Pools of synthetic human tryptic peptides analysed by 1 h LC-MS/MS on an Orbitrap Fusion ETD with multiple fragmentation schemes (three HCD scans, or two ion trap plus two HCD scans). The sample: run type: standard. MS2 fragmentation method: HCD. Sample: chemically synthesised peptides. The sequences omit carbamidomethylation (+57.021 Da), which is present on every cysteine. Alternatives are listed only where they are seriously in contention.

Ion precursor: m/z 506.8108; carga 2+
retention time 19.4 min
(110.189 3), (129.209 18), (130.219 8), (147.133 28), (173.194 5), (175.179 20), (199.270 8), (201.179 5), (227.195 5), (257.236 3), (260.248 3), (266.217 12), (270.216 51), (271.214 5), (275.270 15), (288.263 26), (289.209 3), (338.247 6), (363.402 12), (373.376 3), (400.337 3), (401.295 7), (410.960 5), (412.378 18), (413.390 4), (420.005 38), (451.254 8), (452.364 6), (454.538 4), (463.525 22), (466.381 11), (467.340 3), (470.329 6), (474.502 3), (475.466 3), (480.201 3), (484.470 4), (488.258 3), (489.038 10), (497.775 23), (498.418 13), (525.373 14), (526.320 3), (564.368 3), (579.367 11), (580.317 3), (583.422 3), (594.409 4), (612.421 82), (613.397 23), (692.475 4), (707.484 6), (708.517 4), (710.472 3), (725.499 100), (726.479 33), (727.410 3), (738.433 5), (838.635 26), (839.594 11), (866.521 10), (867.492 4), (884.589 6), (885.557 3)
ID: SSILSIHKK, 60% or something unlisted, 40%
Precursor neutral mass: 1011.607 Da
Peak identities:
866.52	b8+